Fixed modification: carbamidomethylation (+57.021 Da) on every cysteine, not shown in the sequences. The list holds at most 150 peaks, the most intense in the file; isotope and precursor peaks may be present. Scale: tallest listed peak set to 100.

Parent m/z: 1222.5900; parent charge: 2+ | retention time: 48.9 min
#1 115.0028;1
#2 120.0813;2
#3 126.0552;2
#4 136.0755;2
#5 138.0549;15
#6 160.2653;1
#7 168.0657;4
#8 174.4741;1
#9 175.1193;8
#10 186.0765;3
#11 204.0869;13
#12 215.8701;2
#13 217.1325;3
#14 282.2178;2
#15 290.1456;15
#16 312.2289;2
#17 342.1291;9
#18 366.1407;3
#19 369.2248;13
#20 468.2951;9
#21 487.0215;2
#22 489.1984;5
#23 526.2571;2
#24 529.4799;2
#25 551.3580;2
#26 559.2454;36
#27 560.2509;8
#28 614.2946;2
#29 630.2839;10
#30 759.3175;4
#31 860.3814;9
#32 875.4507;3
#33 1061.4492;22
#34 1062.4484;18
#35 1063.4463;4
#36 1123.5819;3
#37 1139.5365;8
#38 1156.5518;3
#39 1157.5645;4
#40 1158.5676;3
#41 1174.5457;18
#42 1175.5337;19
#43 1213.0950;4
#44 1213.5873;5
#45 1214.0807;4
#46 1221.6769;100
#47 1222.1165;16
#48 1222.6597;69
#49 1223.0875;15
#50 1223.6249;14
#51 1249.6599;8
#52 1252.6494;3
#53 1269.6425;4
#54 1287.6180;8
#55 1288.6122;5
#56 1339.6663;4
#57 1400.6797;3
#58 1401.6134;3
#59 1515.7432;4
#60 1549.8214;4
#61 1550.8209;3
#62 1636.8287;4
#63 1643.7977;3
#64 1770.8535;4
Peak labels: 175.1193: y1 +R | 290.1456: y2 +D | 559.2454: y5 +PGD | 630.2839: y6 +A | 759.3175: y7 +E | 860.3814: y8 +T | 1061.4492: y10 +SN | 1174.5457: y11 +I | 1287.6180: y12 +I | 1400.6797: y13 +L | 1770.8535: y16 +QQN | 489.1984: b4 | 1156.5518: b10 | 1269.6425: b11 +I | 1139.5365: b10-NH3 | 217.1325: a2 | 1213.0950: prec-H2O++ | 342.1291: PED internal | 120.0813: F immonium | 560.2509: y5 isotope | 1062.4484: y10 isotope | 1063.4463: y10 2nd isotope | 1157.5645: b10 isotope | 1158.5676: b10 2nd isotope | 1213.5873: prec-H2O++ isotope | 1214.0807: prec-H2O++ 2nd isotope | 1288.6122: y12 isotope
Best candidate: FPEDLAQQNLIISNTEAPGDDR via the M+1 peak, probability 0.90
Calculated mass: 2442.1663 Da
Bonds covered: 12 of 21
Precursor neutral mass: 2443.165 Da (M+1 peak)
Stretches of unproven order: F1-D4, L5-A6, Q7-N9, S13-N14, P18-D20

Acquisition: The sample was sourced from Homo sapiens. The peptides come from proteins digested with trypsin. Fragmentation = HCD.